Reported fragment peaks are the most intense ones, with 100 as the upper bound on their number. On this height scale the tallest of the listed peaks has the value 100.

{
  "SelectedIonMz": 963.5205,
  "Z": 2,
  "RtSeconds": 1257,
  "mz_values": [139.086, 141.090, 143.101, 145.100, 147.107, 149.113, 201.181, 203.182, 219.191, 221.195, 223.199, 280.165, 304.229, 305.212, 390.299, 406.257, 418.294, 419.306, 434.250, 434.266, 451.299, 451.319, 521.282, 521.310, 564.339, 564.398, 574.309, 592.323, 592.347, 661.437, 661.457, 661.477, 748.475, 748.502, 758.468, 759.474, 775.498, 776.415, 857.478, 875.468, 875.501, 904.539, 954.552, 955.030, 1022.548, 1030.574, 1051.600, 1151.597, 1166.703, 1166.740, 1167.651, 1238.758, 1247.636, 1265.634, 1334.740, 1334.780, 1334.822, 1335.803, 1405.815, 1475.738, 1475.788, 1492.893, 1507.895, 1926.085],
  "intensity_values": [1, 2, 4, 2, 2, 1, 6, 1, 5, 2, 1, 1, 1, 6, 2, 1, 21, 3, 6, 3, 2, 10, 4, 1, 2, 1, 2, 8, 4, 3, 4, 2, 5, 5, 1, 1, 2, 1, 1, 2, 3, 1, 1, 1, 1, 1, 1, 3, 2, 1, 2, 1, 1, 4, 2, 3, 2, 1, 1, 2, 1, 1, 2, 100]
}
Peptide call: [iTRAQ8plex]-ESAPSVFENPIK[iTRAQ8plex], probability 0.99
Modified residues: an iTRAQ 8-plex tag on the N-terminus and an iTRAQ 8-plex tag on K12 | Elemental formula: C73[13C]14H140N20[15N]2O26 | Mass error: -23.6 ppm | Share of listed intensity explained: 63% | Bonds covered: 10 of 11 | Measured neutral mass: 1925.026 Da | Order not fixed by the main ion series: P4-S5
Fragment matches:
| m/z | ion |
|---|---|
| 451.319 | y1 |
| 564.398 | y2 |
| 661.457 | y3 |
| 775.498 | y4 |
| 904.539 | y5 |
| 1051.600 | y6 |
| 1334.780 | y9 |
| 1405.815 | y10 |
| 434.250 | b1 |
| 521.282 | b2 |
| 592.323 | b3 |
| 776.415 | b5 |
| 875.468 | b6 |
| 1022.548 | b7 |
| 1151.597 | b8 |
| 1265.634 | b9 |
| 1475.788 | b11 |
| 758.468 | y4-17 |
| 574.309 | b3-18 |
| 857.478 | b6-18 |
| 1247.636 | b9-18 |
| 406.257 | a1 |
| 564.339 | a3 |
| 954.552 | precursor-18(2+) |
| 955.030 | precursor-17(2+) |
| 1926.085 | precursor |
| 305.212 | whole tag |

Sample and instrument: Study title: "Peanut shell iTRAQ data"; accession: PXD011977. The sample was sourced from Arachis hypogaea. Sample conditions: run type: fraction series; material: shell; extract: high-pH reversed-phase peptide fraction; itraq channels: mixed treatment conditions. Digest: trypsin. The mass spectrometer used for acquisition was TripleTOF 5600.